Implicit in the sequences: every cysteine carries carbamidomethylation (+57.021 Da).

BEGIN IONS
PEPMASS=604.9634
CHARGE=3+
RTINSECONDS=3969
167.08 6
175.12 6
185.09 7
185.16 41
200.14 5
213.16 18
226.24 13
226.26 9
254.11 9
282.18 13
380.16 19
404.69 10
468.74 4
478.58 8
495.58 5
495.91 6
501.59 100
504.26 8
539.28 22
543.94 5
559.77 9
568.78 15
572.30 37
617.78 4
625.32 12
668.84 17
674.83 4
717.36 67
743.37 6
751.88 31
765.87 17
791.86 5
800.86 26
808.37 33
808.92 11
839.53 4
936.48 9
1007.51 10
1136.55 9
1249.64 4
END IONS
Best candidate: VLS[Phospho]PSIEAKPNCYVR, 0.99
Modifications: phosphorylation on S3
Theoretical neutral mass: 1811.8641 Da
Precursor mass error: +2.3 ppm
Intensity explained: 67%
Order not shown by the fragments: V1-L2, P10-V14
Fragment assignments: PS-H2O internal (167.08), y1 (175.12), PS internal (185.09), a2 (185.16), AK internal (200.14), b2 (213.16), b3-H3PO4 (282.18), b3 (380.16), y6^2+ (404.69), y7^2+ (468.74), y12^3+ (478.58), y8^2+ (504.26), y9-H2O^2+ (559.77), y9^2+ (568.78), precursor-H3PO4^3+ (572.30), y10^2+ (625.32), y11^2+ (668.84), y12^2+ (717.36), y13-H3PO4^2+ (751.88), y13-H2O^2+ (791.86), y13^2+ (800.86), y6 (808.37), y7 (936.48), y8 (1007.51), y9 (1136.55), y10 (1249.64)

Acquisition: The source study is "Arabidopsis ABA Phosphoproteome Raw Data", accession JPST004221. Material from Arabidopsis thaliana was analysed. The sample: strain: Col-0; genotype: wild type; material: shoot; treatment: abscisic acid (ABA); dose: 50 µM; time: 90 min; extract: phosphopeptide enrichment (HAMMOC). Protein cleavage by trypsin. Precursors were fragmented using HCD; instrument: Q Exactive.